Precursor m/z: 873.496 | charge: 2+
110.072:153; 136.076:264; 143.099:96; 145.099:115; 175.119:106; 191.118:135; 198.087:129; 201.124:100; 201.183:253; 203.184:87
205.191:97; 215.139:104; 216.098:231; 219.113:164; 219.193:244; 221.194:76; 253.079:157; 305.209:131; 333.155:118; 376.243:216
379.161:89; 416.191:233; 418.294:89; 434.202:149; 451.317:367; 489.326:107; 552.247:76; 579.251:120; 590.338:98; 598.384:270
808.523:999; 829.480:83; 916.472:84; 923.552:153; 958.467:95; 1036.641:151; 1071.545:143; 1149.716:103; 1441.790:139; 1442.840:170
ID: AFNTYILDPIFK[+304.2054], confident
Modifications: an iTRAQ 8-plex tag on K12 | Calculated monoisotopic mass: 1744.9707 Da | Share of listed intensity explained: 55% | Bond coverage: 9 of 11 | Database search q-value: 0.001
Identified fragments:
- 808.523: y4
- 451.317: y1
- 598.384: y2
- 136.076: immonium Y
- 416.191: b4-H2O
- 216.098: internal NT
- 219.113: b2
- 923.552: y5
- 1036.641: y6
- 434.202: b4
- 191.118: a2
- 198.087: internal NT-H2O
- 579.251: b5-H2O
- 333.155: b3
- 1149.716: y7
- 379.161: internal NTY

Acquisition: Biological source: Penaeus vannamei. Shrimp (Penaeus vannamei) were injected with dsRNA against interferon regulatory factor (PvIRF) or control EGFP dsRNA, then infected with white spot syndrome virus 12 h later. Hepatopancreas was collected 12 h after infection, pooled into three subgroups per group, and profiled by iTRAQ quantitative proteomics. Digest: trypsin. Mass spectrometer: Q Exactive HF.